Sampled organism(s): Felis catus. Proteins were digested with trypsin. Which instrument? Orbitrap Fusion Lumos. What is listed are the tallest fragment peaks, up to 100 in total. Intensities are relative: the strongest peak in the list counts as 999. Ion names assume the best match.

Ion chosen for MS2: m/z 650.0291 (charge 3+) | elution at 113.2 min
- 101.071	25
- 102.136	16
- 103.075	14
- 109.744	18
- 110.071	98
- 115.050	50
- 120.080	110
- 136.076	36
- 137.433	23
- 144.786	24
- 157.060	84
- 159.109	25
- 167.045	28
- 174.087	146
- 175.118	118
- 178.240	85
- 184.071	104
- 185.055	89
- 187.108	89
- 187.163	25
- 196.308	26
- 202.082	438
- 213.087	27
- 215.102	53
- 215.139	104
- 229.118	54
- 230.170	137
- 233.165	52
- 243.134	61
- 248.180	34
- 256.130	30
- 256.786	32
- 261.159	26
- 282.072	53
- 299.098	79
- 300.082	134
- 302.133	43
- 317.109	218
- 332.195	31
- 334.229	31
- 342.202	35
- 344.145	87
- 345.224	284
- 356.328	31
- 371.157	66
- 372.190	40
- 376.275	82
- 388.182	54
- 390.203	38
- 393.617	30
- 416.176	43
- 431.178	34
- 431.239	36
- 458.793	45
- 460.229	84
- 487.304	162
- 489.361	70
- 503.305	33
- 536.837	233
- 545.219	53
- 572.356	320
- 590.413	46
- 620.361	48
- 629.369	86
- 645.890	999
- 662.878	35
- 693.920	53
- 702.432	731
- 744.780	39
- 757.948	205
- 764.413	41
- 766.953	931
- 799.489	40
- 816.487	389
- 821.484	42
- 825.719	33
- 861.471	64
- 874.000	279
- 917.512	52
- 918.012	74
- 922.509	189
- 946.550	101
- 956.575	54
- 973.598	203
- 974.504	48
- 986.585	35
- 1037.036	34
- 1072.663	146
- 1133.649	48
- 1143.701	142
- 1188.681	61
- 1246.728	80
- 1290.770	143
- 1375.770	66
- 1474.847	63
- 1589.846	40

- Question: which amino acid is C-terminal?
  Residue: arginine (R).

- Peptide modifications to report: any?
  Yes. Mods: a TMT 6/10/11-plex tag on K12.

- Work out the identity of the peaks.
  175.118 -> y1 | 345.224 -> y3 | 458.793 -> y6^2+ | 973.598 -> y7 | 487.304 -> y7^2+ | 1072.663 -> y8 | 536.837 -> y8^2+ | 1143.701 -> y9 | 572.356 -> y9^2+ | 1290.770 -> y10 | 645.890 -> y10^2+ | 702.432 -> y11^2+ | 766.953 -> y12^2+ | 816.487 -> y13^2+ | 874.000 -> y14^2+ | 917.512 -> y15^2+ | 202.082 -> b2 | 317.109 -> b3 | 416.176 -> b4 | 545.219 -> b5 | 956.575 -> y7-17 | 693.920 -> y11-17^2+ | 757.948 -> y12-18^2+ | 184.071 -> b2-18 | 185.055 -> b2-17 | 299.098 -> b3-18 | 300.082 -> b3-17 | 174.087 -> a2 | 388.182 -> a4 | 187.108 -> int(DV-28) | 215.102 -> int(DV) | 215.139 -> int(EI-28) | 229.118 -> int(VE) | 233.165 -> int(IF-28) | 243.134 -> int(EI) | 261.159 -> int(IF) | 302.133 -> int(SDV) | 332.195 -> int(IFA) | 342.202 -> int(VEI) | 344.145 -> int(DVE) | 372.190 -> int(EIF-18) | 390.203 -> int(EIF) | 431.178 -> int(SDVE) | 120.080 -> F immonium | 230.170 -> intact tag | 918.012 -> y15^2+ 13C

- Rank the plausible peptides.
  NSDVEIFAVGVK(+229.16)DAVR
Probability correct: 99%

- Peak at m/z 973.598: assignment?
  Ion: y7. m/z: 973.598. Corresponds to the last 7 residues (GVKDAVR), charge 1+.

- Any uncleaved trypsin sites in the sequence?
  Missed sites: 1, after K12.

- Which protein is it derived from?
  Collagen type XII alpha 1 chain (COL12A1, A0ABI7XGY5), residues 566 to 581.